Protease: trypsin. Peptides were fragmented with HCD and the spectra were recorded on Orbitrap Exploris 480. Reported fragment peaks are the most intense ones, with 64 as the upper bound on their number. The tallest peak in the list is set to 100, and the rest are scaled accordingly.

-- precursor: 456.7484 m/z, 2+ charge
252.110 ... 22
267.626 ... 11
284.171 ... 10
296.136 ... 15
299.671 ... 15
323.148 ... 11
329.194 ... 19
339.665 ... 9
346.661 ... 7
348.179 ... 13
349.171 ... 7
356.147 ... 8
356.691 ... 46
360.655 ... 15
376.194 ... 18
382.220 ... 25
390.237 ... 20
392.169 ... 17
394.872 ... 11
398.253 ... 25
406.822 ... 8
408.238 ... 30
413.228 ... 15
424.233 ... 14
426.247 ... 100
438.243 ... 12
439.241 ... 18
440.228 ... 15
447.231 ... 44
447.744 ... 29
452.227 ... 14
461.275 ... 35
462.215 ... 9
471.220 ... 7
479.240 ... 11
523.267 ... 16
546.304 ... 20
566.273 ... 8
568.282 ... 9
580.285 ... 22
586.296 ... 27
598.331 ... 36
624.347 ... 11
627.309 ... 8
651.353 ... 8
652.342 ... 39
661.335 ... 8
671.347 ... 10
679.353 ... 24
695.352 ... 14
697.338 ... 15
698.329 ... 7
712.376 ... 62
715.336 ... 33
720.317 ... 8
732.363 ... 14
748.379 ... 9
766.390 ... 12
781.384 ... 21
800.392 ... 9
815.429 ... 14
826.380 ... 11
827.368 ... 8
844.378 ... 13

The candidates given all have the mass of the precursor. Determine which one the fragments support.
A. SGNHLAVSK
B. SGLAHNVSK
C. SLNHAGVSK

It is C, SLNHAGVSK. Matching the b and y ions to the spectrum gives 4 for A, 4 for B and 12 for C.

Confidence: 0.99
Marked peaks: y6(2+) (299.671), int(NHA) (323.148), y7-NH3(2+) (348.179), y7(2+) (356.691), y4 (390.237), y8(2+) (413.228), a4 (424.233), parent-H2O(2+) (447.744), b4 (452.227), y5 (461.275), b5 (523.267), b6 (580.285), y6 (598.331), b7-H2O (661.335), b7 (679.353), y7-NH3 (695.352), y7 (712.376), b8-H2O (748.379), b8 (766.390)